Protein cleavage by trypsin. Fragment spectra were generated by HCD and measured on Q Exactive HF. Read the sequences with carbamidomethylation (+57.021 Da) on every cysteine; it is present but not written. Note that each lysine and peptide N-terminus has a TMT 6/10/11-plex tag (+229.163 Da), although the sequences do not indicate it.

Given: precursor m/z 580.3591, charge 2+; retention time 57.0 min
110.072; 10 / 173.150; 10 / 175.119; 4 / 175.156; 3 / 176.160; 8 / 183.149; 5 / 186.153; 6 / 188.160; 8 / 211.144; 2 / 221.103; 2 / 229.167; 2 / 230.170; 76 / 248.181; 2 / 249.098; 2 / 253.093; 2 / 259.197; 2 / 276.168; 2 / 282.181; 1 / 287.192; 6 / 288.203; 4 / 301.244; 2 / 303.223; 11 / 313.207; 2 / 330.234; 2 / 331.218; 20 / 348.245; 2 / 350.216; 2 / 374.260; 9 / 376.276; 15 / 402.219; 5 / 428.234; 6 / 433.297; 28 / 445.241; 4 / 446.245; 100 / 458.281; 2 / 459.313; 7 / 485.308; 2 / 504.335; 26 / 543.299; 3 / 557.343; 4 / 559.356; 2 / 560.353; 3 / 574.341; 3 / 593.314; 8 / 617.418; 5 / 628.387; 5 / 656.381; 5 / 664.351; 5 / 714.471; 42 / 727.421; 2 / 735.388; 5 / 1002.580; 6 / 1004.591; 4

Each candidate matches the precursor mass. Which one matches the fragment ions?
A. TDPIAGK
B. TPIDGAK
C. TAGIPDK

(A)
Number of matched b and y ions: 10 for A, 4 for B and 2 for C.

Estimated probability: 0.99
Interpreted peaks: int(PI-CO) at 183.149 | int(PI) at 211.144 | intact tag at 230.170 | int(PIA) at 282.181 | a1 at 303.223 | b1 at 331.218 | y1 at 376.276 | b2-H2O at 428.234 | y2 at 433.297 | b2 at 446.245 | y3 at 504.335 | b3 at 543.299 | y4 at 617.418 | a4 at 628.387 | b4 at 656.381 | y5 at 714.471 | b5 at 727.421